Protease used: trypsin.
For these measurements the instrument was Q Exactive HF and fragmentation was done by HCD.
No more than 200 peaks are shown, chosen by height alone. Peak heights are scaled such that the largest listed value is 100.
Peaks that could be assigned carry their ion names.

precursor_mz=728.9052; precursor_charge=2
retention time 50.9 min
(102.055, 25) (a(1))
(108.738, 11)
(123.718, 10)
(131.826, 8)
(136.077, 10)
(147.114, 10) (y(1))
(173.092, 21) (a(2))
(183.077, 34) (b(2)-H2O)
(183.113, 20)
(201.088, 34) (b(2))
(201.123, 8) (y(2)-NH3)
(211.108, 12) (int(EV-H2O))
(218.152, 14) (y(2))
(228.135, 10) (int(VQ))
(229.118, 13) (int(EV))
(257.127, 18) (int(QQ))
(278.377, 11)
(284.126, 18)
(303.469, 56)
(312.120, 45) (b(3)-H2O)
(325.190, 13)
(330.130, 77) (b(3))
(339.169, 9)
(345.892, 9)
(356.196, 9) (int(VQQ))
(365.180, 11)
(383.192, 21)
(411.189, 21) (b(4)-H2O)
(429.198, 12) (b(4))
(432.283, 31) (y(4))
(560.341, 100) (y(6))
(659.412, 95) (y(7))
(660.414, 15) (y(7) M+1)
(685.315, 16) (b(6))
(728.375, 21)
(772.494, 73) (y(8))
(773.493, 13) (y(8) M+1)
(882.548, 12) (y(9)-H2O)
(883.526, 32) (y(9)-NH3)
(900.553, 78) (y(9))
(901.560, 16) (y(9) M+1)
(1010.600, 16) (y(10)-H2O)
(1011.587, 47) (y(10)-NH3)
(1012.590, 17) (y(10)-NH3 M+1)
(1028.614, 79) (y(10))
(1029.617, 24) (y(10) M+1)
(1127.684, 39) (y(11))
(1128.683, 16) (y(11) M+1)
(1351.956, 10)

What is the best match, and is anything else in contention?
* EAEVQQIVGATLAK: very strong

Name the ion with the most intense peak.
m/z 560.341: y(6), the last 6 residues (GATLAK), charge 1+.

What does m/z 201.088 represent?
The annotation at m/z 201.088 is b(2), which stands for the first 2 residues (EA), charge 1+.